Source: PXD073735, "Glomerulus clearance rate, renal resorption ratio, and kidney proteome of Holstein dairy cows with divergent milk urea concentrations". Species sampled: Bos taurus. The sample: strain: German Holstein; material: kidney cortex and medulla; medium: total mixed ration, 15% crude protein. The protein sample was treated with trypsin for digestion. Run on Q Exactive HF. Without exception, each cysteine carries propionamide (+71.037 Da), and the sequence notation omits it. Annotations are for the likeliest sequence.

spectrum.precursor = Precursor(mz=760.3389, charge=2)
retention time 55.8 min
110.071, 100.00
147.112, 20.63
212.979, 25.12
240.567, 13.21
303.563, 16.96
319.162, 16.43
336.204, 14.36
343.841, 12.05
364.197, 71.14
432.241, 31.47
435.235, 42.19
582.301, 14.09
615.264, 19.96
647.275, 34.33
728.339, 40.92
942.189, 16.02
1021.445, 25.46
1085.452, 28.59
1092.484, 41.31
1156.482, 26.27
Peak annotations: y1 at 147.112, y3 at 319.162, y4 at 432.241, y9 at 1085.452, y10 at 1156.482, y11^2+ at 647.275, b3 at 364.197, b4 at 435.235, b5 at 582.301, y9-64 at 1021.445, y10-64 at 1092.484, a3 at 336.204, prec-64^2+ at 728.339, immonium H at 110.071
What it could be:
- [Formyl]-VVHAFDM[Oxidation]EDLGDK [probable]
Molecular formula: C65H98N16O24S | Calculated mass: 1518.6661 Da | Explained intensity: 83% | Backbone bonds with an ion: 7 of 12 | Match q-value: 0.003 | Protein: CDGSH iron-sulfur domain-containing protein 1 (CISD1, Q3ZBU2) | Residues: 54-66 | Protein's organism: Bos taurus | Measured neutral mass: 1518.663 Da